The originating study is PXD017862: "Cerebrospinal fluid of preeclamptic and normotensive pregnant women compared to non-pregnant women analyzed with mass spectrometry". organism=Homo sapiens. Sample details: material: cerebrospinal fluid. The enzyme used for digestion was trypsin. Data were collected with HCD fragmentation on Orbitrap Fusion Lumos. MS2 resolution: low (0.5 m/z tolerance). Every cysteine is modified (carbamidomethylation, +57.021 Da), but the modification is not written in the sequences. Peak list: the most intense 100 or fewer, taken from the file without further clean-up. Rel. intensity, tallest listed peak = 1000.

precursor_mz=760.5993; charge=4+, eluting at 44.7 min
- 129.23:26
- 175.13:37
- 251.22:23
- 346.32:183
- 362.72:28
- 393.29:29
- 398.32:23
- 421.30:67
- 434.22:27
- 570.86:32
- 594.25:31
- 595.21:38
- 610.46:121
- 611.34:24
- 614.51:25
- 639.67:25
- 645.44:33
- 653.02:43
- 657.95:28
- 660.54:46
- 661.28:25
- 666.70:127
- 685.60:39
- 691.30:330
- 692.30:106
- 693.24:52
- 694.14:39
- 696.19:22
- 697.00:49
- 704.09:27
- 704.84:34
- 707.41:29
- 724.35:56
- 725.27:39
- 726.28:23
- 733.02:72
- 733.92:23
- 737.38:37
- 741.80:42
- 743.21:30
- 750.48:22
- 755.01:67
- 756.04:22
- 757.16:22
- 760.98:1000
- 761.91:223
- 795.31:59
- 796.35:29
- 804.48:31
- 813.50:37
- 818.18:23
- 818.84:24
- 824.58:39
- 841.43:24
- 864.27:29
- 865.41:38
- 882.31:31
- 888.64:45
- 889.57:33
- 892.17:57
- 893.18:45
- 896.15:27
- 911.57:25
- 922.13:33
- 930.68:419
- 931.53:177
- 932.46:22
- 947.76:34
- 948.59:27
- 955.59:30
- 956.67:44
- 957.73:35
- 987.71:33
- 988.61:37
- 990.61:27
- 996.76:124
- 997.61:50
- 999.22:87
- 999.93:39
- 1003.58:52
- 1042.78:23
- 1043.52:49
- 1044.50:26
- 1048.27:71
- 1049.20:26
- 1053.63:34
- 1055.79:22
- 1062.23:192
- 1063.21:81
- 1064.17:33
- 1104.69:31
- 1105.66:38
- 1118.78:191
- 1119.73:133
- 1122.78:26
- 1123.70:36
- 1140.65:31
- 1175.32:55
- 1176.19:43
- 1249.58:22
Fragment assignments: {"175.13": "y1 +R", "434.22": "y4 +GSD", "594.25": "y5 +C", "691.30": "y6 +P", "346.32": "y6(2+)", "804.48": "y7 +L", "1048.27": "y9 +ML", "1105.66": "y10 +G", "1249.58": "y12 +GS", "750.48": "y14(2+) +LH", "892.17": "y17(2+) +GLI", "999.93": "y19(2+) +SQ", "666.70": "y19(3+)", "595.21": "b5", "724.35": "b6 +E", "362.72": "b6(2+)", "795.31": "b7 +A", "398.32": "b7(2+)", "657.95": "b12(2+)", "896.15": "b16(2+)", "996.76": "b19(2+) +GSG", "1062.23": "b20(2+) +M", "1118.78": "b21(2+) +L", "1175.32": "b22(2+) +L", "888.64": "b25(3+) +PCG", "692.30": "y6 13C", "796.35": "b7 13C", "1049.20": "y9 13C"}
Possible identities:
1. HQ(deam)EAQEACSSQGLILHGSGMLLPCGSDR, probability 50%
2. HQEAQ(deam)EACSSQGLILHGSGMLLPCGSDR, probability 45%
Same sequence; the site is what is uncertain.
Protein match: Amyloid beta precursor like protein 1 (APLP1, P51693) | Species: Homo sapiens